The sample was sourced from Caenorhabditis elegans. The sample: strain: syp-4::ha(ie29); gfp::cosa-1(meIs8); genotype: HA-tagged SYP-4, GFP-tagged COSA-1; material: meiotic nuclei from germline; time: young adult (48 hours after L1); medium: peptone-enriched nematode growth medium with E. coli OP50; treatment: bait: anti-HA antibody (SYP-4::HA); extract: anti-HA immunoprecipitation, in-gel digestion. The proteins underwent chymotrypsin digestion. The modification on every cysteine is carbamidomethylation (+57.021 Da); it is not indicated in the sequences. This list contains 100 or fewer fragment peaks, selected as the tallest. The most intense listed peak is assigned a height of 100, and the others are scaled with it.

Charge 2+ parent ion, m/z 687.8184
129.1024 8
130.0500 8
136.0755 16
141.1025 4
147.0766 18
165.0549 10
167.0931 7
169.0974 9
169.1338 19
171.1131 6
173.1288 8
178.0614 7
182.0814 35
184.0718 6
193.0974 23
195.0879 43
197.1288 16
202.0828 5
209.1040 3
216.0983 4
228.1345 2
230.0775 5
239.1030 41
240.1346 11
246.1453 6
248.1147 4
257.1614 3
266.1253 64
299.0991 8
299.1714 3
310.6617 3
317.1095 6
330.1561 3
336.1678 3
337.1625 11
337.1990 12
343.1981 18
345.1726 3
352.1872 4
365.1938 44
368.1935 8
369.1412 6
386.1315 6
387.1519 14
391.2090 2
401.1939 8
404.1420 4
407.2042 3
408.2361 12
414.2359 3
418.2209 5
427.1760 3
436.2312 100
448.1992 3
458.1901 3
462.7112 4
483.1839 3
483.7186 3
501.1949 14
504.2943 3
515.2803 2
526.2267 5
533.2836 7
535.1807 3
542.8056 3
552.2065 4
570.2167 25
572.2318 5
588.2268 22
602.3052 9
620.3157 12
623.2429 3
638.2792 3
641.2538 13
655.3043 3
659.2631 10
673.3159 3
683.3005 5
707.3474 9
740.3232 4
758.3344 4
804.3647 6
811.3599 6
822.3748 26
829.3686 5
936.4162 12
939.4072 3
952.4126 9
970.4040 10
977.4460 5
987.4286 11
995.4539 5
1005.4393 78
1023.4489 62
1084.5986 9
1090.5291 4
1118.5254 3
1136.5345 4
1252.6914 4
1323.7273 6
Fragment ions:
m/z 182.0814: y1
m/z 239.1030: y2
m/z 352.1872: y3
m/z 939.4072: y9
m/z 195.0879: b2
m/z 266.1253: b3
m/z 365.1938: b4
m/z 436.2312: b5
m/z 533.2836: b6
m/z 620.3157: b7
m/z 310.6617: b7++
m/z 707.3474: b8
m/z 822.3748: b9
m/z 936.4162: b10
m/z 1023.4489: b11
m/z 1136.5345: b12
m/z 248.1147: b3-H2O
m/z 418.2209: b5-H2O
m/z 602.3052: b7-H2O
m/z 345.1726: b8-H2O++
m/z 804.3647: b9-H2O
m/z 1005.4393: b11-H2O
m/z 1118.5254: b12-H2O
m/z 167.0931: a2
m/z 337.1990: a4
m/z 408.2361: a5
m/z 995.4539: a11
m/z 141.1025: AP-CO internal
m/z 169.0974: AP internal
m/z 171.1131: AV internal
m/z 184.0718: NS-H2O internal
m/z 202.0828: NS internal
m/z 209.1040: HA internal
m/z 230.0775: DN internal
m/z 299.0991: SDN-H2O internal
m/z 317.1095: SDN internal
m/z 387.1519: PSSD internal
m/z 404.1420: SSDN internal
m/z 501.1949: PSSDN internal
m/z 588.2268: PSSDNS internal
m/z 136.0755: immonium Y
Peptide: GHAVAPSSDNSIGY - very high
Modified residues: none
Calculated monoisotopic mass: 1373.6212 Da
Backbone bonds with an ion: 12 of 13
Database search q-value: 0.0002
Protein's organism: Caenorhabditis elegans
Neutral mass: 1373.622 Da
Stretches of unproven order: G1-H2